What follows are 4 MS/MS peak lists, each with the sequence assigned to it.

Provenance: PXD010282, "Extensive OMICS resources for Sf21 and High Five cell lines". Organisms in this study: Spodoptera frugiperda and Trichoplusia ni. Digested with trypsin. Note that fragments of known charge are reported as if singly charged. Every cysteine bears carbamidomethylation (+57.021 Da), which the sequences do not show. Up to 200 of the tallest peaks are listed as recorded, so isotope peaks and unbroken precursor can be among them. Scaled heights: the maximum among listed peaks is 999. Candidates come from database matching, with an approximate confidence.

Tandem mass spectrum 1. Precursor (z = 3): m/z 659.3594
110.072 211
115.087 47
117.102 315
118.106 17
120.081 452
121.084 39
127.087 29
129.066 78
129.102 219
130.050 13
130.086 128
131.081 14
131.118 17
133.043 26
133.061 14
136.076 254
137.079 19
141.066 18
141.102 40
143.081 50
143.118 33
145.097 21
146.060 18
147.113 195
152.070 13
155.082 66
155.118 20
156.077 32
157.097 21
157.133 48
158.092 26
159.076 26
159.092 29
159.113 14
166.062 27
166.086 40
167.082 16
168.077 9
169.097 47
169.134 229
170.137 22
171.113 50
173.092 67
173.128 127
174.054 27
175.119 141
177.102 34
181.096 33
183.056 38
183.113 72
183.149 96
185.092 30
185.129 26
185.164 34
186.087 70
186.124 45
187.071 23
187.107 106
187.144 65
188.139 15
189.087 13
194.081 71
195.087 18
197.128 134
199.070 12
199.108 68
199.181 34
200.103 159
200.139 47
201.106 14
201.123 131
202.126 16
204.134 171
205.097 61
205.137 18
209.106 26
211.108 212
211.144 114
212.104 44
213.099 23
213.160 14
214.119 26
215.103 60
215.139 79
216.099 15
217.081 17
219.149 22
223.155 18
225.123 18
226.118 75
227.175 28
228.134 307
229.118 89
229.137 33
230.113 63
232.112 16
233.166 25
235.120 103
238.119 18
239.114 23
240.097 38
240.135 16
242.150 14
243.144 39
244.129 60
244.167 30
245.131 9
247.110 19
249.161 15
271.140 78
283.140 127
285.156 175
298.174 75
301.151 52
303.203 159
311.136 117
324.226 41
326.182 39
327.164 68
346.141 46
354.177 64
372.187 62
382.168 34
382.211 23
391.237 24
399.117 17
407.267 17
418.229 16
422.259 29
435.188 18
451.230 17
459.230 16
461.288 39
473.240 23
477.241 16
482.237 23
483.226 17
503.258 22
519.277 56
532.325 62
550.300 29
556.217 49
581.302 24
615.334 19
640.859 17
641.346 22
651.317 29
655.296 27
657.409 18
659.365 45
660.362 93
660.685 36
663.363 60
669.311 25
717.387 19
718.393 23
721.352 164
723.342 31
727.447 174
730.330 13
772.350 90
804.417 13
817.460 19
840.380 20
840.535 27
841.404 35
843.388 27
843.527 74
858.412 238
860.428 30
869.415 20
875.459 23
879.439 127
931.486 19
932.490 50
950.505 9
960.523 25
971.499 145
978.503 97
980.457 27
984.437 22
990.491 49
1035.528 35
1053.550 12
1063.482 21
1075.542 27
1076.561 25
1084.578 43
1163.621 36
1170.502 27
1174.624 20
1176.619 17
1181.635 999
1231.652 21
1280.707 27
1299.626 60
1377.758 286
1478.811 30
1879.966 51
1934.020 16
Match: VQGAAATPVPLLHAMTDVGK (99%)
Residues the ladder does not order: V1-Q2, A14-M15
Matched peaks:
* 110.07 = imm. H
* 129.10 = y(1)-H2O
* 130.09 = y(1)-NH3
* 147.11 = y(1)
* 186.12 = y(2)-H2O
* 187.11 = y(2)-NH3
* 200.10 = int. GAA
* 200.14 = a(2)
* 201.11 = int. GAA M+1
* 204.13 = y(2)
* 205.14 = y(2) M+1
* 211.11 = b(2)-NH3
* 214.12 = int. AAA
* 226.12 = int. AAT-H2O
* 228.13 = b(2)
* 229.14 = b(2) M+1
* 244.13 = int. AAT
* 245.13 = int. AAT M+1
* 271.14 = int. GAAA
* 285.16 = b(3)
* 298.17 = int. TPV
* 303.20 = y(3)
* 324.23 = int. PLL
* 407.27 = int. PVPL
* 418.23 = y(4)
* 461.29 = int. PLLH
* 519.28 = y(5)
* 532.33 = int. PLLHA
* 581.30 = b(7)-H2O
* 640.86 = y(12)++
* 657.41 = int. PVPLLH
* 663.36 = int. PLLHAM
* 721.35 = y(7)
* 858.41 = y(8)
* 875.46 = b(10)-NH3
* 971.50 = y(9)
* 1084.58 = y(10)
* 1163.62 = y(11)-H2O
* 1181.64 = y(11)
* 1280.71 = y(12)
* 1377.76 = y(13)
* 1478.81 = y(14)

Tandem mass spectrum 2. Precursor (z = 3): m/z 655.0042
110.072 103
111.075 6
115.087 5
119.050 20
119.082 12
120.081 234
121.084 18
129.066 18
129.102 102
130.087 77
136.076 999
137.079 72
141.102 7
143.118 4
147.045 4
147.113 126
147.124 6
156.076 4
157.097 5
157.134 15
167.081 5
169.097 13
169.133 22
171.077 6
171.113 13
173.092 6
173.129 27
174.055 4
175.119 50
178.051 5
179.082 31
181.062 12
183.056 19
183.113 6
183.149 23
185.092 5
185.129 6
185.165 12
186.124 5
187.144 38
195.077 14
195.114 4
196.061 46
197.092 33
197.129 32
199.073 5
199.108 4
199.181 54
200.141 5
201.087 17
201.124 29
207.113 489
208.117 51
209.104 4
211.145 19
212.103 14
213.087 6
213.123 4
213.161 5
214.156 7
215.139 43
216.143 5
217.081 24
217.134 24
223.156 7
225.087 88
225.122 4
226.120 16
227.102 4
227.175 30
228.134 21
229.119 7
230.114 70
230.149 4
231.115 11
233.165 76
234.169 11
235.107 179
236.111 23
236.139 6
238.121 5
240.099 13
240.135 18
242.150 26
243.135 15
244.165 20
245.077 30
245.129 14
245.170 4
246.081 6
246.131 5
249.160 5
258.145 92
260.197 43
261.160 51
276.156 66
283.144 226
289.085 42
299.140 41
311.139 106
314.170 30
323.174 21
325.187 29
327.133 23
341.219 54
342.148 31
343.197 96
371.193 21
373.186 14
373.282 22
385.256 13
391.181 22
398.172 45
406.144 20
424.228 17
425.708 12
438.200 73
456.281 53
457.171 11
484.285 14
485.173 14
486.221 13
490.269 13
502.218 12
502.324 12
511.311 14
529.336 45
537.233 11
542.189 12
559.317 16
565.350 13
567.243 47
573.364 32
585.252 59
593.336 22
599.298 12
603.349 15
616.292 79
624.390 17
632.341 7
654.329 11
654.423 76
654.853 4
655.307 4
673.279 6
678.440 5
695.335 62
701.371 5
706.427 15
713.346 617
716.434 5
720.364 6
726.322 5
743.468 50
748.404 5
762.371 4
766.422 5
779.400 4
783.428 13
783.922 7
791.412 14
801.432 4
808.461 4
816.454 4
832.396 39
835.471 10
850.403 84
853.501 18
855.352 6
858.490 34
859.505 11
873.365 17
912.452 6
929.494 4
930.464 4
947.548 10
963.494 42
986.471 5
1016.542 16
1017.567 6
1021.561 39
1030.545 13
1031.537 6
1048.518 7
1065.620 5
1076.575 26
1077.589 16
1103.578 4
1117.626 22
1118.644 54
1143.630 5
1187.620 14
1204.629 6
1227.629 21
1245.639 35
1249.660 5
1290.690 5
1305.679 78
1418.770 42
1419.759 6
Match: AYYFLTQLLHPPQDEK (99%)
Residues the ladder does not order: A1-Y2, P12-Q13
Matched peaks:
* 110.07 = imm. H
* 111.08 = imm. H M+1
* 120.08 = imm. F
* 121.08 = imm. F M+1
* 129.10 = y(1)-H2O
* 130.09 = y(1)-NH3
* 136.08 = imm. Y
* 137.08 = imm. Y M+1
* 147.11 = y(1)
* 187.14 = int. LT-CO
* 195.11 = int. PP
* 197.13 = int. LT-H2O
* 199.18 = int. LL-CO
* 207.11 = a(2)
* 208.12 = a(2) M+1
* 212.10 = int. TQ-H2O
* 214.16 = int. QL-CO
* 215.14 = int. LT
* 216.14 = int. LT M+1
* 217.08 = int. DE-CO
* 226.12 = int. PQ
* 227.18 = int. LL
* 230.11 = int. TQ
* 231.12 = int. TQ M+1
* 233.17 = int. FL-CO
* 234.17 = int. FL-CO M+1
* 235.11 = b(2)
* 236.11 = b(2) M+1
* 242.15 = int. QL
* 245.08 = int. DE
* 246.08 = int. DE M+1
* 258.15 = y(2)-H2O
* 261.16 = int. FL
* 276.16 = y(2)
* 283.14 = int. YF-CO
* 299.14 = int. YY-CO
* 311.14 = int. YF
* 323.17 = int. PPQ
* 325.19 = int. LTQ-H2O
* 327.13 = int. YY
* 343.20 = int. LTQ
* 391.18 = y(3)
* 398.17 = b(3)
* 425.71 = y(7)++
* 438.20 = int. PPQD
* 456.28 = int. LTQL
* 490.27 = int. FLTQ
* 502.22 = y(4)-NH3
* 567.24 = int. PPQDE
* 616.29 = y(5)
* 695.34 = y(6)-H2O
* 701.37 = y(12)-NH3++
* 713.35 = y(6)
* 783.43 = y(13)++
* 832.40 = y(7)-H2O
* 850.40 = y(7)
* 963.49 = y(8)
* 1076.58 = y(9)
* 1187.62 = y(10)-NH3
* 1204.63 = y(10)
* 1305.68 = y(11)
* 1418.77 = y(12)

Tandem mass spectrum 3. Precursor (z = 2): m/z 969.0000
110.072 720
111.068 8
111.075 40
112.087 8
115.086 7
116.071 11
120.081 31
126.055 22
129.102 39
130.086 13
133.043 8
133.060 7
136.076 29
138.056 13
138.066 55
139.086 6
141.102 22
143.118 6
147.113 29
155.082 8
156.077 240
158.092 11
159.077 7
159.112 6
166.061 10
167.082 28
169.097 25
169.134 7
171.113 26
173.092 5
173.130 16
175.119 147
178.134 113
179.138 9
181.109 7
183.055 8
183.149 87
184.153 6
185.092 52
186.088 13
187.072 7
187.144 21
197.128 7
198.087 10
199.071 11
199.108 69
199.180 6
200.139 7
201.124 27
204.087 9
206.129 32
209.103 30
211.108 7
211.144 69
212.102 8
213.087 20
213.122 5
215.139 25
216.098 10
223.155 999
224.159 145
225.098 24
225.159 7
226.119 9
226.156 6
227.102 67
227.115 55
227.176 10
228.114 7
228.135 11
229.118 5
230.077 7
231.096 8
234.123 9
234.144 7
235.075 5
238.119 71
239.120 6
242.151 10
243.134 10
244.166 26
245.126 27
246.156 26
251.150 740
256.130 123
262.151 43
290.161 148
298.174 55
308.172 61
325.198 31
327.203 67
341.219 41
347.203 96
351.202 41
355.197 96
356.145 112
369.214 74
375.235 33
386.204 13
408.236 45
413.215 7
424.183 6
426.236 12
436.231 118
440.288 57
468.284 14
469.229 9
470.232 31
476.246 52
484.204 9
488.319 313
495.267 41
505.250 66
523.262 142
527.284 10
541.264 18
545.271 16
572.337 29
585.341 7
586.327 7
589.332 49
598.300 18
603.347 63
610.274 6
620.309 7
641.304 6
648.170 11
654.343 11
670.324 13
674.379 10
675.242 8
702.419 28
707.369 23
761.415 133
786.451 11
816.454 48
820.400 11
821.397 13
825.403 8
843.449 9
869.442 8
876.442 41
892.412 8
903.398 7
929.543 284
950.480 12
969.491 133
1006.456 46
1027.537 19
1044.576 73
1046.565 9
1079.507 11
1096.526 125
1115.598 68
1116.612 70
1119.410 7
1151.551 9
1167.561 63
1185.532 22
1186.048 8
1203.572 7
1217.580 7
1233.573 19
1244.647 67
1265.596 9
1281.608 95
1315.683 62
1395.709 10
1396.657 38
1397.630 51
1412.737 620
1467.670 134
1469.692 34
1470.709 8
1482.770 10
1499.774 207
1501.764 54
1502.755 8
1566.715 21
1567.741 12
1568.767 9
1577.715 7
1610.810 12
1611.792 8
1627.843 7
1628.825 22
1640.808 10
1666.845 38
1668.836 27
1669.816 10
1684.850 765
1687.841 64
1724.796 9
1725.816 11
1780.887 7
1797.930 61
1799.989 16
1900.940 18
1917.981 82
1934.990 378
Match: HIGQSPAEADLNLLETAR with an M+2 precursor (90%) / HLGQSPAEADLNLLETAR with an M+2 precursor (10%)
Residues the ladder does not order: none
Matched peaks, taking the likeliest candidate:
* 110.07 = imm. H
* 111.08 = imm. H M+1
* 112.09 = imm. R-NH3
* 141.10 = int. PA-CO
* 143.12 = int. IG-CO
* 155.08 = int. TA-H2O
* 158.09 = y(1)-NH3
* 159.08 = int. AD-CO
* 167.08 = int. SP-H2O
* 169.10 = int. PA
* 171.11 = int. IG
* 173.09 = int. TA
* 175.12 = y(1)
* 185.09 = int. SP
* 186.09 = int. GQ
* 187.07 = int. AD
* 198.09 = int. QS-H2O
* 199.18 = int. LL-CO
* 200.14 = int. LN-CO
* 201.12 = int. DL-CO
* 213.09 = int. ET-H2O
* 215.14 = int. LE-CO
* 216.10 = int. QS
* 223.16 = a(2)
* 224.16 = a(2) M+1
* 225.16 = a(2) M+2
* 227.18 = int. LL
* 228.14 = int. LN
* 229.12 = int. DL
* 231.10 = int. ET
* 238.12 = int. SPA-H2O
* 239.12 = int. SPA-H2O M+1
* 243.13 = int. LE
* 246.16 = y(2)
* 251.15 = b(2)
* 256.13 = int. SPA
* 290.16 = b(3)-H2O
* 308.17 = b(3)
* 341.22 = int. LNL
* 347.20 = y(3)
* 386.20 = int. IGQS
* 408.24 = a(4)
* 436.23 = b(4)
* 476.25 = y(4)
* 484.20 = int. PAEAD
* 495.27 = a(5)
* 505.25 = b(5)-H2O
* 523.26 = b(5)
* 589.33 = y(5)
* 620.31 = b(6)
* 702.42 = y(6)
* 816.45 = y(7)
* 820.40 = b(8)
* 821.40 = b(8) M+1
* 929.54 = y(8)
* 1006.46 = b(10)
* 1027.54 = y(9)-NH3
* 1044.58 = y(9)
* 1115.60 = y(10)
* 1233.57 = b(12)
* 1244.65 = y(11)
* 1315.68 = y(12)
* 1395.71 = y(13)-NH3
* 1412.74 = y(13)
* 1499.77 = y(14)
* 1610.81 = y(15)-NH3
* 1627.84 = y(15)
* 1666.85 = y(16)-H2O
* 1684.85 = y(16)
* 1797.93 = y(17)
* 1934.99 = prec

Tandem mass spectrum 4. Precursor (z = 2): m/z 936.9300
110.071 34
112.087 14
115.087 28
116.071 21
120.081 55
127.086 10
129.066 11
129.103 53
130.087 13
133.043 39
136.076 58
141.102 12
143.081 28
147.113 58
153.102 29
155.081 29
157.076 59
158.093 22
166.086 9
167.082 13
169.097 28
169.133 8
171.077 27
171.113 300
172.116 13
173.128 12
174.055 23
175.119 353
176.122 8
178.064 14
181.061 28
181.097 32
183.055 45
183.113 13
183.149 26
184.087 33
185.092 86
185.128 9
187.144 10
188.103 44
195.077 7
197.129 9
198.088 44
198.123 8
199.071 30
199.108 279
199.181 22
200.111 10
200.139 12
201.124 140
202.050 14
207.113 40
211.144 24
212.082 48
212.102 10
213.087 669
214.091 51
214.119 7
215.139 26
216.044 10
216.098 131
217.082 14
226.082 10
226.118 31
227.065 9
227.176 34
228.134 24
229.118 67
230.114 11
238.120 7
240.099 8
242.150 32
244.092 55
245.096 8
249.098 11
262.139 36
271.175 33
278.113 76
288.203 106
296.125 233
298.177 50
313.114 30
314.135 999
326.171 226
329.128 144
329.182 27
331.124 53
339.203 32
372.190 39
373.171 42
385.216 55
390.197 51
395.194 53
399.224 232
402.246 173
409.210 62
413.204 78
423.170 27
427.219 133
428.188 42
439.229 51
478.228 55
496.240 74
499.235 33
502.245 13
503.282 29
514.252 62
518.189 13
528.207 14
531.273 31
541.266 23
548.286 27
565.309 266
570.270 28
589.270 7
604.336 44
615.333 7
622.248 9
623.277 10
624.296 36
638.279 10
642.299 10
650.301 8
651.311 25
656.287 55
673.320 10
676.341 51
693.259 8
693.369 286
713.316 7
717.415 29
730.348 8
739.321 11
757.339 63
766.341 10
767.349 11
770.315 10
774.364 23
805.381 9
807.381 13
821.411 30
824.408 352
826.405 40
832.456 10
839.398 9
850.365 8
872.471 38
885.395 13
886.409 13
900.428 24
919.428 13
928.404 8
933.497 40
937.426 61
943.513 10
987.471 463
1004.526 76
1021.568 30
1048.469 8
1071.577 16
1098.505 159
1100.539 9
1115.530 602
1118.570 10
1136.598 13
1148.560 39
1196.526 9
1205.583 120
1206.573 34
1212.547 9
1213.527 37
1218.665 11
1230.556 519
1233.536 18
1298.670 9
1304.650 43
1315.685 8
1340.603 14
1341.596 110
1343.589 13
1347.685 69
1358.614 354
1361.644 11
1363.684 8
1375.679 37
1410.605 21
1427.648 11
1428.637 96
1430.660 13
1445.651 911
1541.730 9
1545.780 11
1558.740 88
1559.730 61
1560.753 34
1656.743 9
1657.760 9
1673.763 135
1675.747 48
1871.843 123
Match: TPDLSQDQYMQYNIR with an M+1 precursor (90%)
Residues the ladder does not order: T1-P2
Matched peaks:
* 112.09 = imm. R-NH3
* 136.08 = imm. Y
* 158.09 = y(1)-NH3
* 171.11 = a(2)
* 172.12 = a(2) M+1
* 173.13 = int. LS-CO
* 175.12 = y(1)
* 176.12 = y(1) M+1
* 181.10 = b(2)-H2O
* 183.11 = int. LS-H2O
* 185.09 = int. PD-CO
* 188.10 = int. SQ-CO
* 198.09 = int. SQ-H2O
* 199.11 = b(2)
* 200.11 = b(2) M+1
* 200.14 = int. NI-CO
* 201.12 = int. LS
* 213.09 = int. PD
* 214.09 = int. PD M+1
* 216.10 = int. SQ
* 228.13 = int. NI
* 229.12 = int. DL
* 244.09 = int. QD
* 245.10 = int. QD M+1
* 271.18 = y(2)-NH3
* 278.11 = int. YN
* 288.20 = y(2)
* 296.13 = b(3)-H2O
* 313.11 = int. SQD-H2O
* 314.14 = b(3)
* 326.17 = int. PDL
* 329.18 = int. LSQ
* 331.12 = int. SQD
* 385.22 = y(3)-NH3
* 399.22 = a(4)
* 402.25 = y(3)
* 409.21 = b(4)-H2O
* 413.20 = int. PDLS
* 423.17 = int. QYM
* 427.22 = b(4)
* 496.24 = b(5)-H2O
* 514.25 = b(5)
* 541.27 = int. PDLSQ
* 548.29 = y(4)-NH3
* 565.31 = y(4)
* 624.30 = b(6)-H2O
* 656.29 = int. PDLSQD
* 676.34 = y(5)-NH3
* 693.37 = y(5)
* 739.32 = b(7)-H2O
* 757.34 = b(7)
* 807.38 = y(6)-NH3
* 824.41 = y(6)
* 885.40 = b(8)
* 987.47 = y(7)
* 1098.51 = y(8)-NH3
* 1115.53 = y(8)
* 1212.55 = y(9)-H2O
* 1213.53 = y(9)-NH3
* 1230.56 = y(9)
* 1340.60 = y(10)-H2O
* 1341.60 = y(10)-NH3
* 1358.61 = y(10)
* 1427.65 = y(11)-H2O
* 1445.65 = y(11)
* 1558.74 = y(12)
* 1559.73 = y(12) M+1
* 1656.74 = y(13)-NH3
* 1657.76 = y(13)-NH3 M+1
* 1673.76 = y(13)